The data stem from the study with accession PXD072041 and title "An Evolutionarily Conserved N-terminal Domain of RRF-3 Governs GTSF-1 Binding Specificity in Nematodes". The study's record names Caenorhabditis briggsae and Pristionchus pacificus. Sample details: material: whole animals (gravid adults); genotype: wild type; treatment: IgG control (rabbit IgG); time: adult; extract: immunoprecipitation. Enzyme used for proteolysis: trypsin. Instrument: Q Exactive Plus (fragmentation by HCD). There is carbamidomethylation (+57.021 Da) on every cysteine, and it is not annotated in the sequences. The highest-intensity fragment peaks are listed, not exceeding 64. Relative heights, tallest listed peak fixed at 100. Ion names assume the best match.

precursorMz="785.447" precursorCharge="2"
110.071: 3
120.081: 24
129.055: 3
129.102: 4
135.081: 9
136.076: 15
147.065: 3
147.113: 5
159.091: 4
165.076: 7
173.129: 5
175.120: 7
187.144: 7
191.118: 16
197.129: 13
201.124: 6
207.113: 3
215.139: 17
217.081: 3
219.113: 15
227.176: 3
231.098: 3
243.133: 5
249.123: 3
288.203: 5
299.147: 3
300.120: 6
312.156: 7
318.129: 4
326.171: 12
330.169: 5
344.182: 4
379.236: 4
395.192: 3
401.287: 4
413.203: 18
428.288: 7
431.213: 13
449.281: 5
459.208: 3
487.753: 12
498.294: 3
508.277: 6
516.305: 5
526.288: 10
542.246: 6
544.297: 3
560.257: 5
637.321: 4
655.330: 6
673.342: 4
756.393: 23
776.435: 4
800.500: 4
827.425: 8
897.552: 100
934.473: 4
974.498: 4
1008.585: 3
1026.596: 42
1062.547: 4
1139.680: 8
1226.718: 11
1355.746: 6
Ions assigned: y1 = 175.120, y2 = 288.203, y3 = 401.287, y7 = 800.500, y8 = 897.552, y8(2+) = 449.281, y9 = 1026.596, y10 = 1139.680, y11 = 1226.718, y12 = 1355.746, b2 = 215.139, b3 = 344.182, b4 = 431.213, b5 = 544.297, b6 = 673.342, y9-H2O = 1008.585, b2-H2O = 197.129, b3-H2O = 326.171, b4-H2O = 413.203, b5-H2O = 526.288, b6-H2O = 655.330, a2 = 187.144, a5 = 516.305, precursor-H2O(2+) = 776.435, int. SI-CO = 173.129, int. SI = 201.124, int. ES = 217.081, int. LI = 227.176, int. TE = 231.098, int. IE = 243.133, int. TES-H2O = 300.120, int. ESI-H2O = 312.156, int. TES = 318.129, int. ESI = 330.169, int. ESIE = 459.208
Suggested sequence: LTESIEPGQTLIIR, probability 99%
Elemental formula: C69H120N18O23 | Calculated monoisotopic mass: 1568.8774 Da | Bond coverage: 9 of 13 | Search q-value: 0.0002 | Protein match: Galectin (WBGene00277481, A0A2A6CTP7) | Species: Pristionchus pacificus